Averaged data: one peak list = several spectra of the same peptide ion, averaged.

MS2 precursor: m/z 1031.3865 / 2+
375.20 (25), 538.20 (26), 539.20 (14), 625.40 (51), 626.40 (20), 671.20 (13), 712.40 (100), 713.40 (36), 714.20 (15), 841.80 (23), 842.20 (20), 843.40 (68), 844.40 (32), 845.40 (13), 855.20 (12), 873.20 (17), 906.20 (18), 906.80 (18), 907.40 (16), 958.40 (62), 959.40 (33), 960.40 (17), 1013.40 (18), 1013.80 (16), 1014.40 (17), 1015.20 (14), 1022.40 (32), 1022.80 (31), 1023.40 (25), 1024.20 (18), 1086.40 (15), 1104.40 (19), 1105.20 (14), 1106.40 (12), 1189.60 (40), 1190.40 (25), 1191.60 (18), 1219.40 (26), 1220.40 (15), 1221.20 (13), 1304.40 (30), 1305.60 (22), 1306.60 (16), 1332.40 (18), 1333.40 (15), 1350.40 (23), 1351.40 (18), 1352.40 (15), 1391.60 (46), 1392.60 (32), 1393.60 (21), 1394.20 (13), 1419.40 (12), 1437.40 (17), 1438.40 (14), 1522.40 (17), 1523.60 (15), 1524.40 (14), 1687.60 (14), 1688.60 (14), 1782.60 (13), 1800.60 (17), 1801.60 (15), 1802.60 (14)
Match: SYEC(+57.02)MSDC(+57.02)ADMSSYLSR - 0.99
PTMs: carbamidomethylation on C4 and carbamidomethylation on C8 | Chemical formula: C81H124N22O33S4 | Theoretical neutral mass: 2060.7584 Da | Bond coverage: 11 of 16 | Order not shown by the fragments: S1-E3, C4-M5, C8-A9, S16-R17
Fragment assignments: 375.20: y3, 538.20: y4, 625.40: y5, 712.40: y6, 843.40: y7, 958.40: y8, 1189.60: y10, 1304.40: y11, 1391.60: y12, 841.80: y14^2, 671.20: b5, 873.20: b7, 1104.40: b9, 1219.40: b10, 1350.40: b11, 1437.40: b12, 1687.60: b14, 1800.60: b15, 855.20: b7-18, 1086.40: b9-18, 1332.40: b11-18, 1419.40: b12-18, 1782.60: b15-18, 1022.40: parent-18^2, 626.40: y5 13C, 713.40: y6 13C, 844.40: y7 13C, 959.40: y8 13C, 1190.40: y10 13C, 1220.40: b10 13C, 1305.60: y11 13C, 1333.40: b11-18 13C, 1351.40: b11 13C, 1392.60: y12 13C, 1438.40: b12 13C, 1688.60: b14 13C, 1801.60: b15 13C

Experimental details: The sample was sourced from Danio rerio. MS2 fragmentation method: CID. Fragments were measured at unit resolution, so match them within 0.5 m/z.